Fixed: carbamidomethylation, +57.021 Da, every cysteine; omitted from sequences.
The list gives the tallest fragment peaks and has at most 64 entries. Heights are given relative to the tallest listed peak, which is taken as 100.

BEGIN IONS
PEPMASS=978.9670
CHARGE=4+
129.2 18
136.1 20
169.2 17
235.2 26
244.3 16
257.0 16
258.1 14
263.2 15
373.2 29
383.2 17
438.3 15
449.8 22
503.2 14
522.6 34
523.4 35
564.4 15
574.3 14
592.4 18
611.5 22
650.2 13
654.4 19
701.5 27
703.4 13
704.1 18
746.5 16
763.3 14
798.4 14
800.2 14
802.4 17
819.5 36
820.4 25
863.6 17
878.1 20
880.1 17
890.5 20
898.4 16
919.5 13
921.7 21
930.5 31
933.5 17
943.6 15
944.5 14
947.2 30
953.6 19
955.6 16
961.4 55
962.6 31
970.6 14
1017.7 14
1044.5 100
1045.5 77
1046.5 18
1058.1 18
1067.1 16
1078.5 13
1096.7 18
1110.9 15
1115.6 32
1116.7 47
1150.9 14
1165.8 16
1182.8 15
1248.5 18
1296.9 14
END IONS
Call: not identified
Precursor neutral mass: 3911.839 Da

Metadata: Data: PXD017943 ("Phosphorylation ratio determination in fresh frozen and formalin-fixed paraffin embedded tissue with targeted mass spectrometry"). Organism: Homo sapiens. Source instrument: Orbitrap Fusion Lumos. The fragment scans are low resolution (about ±0.5 m/z).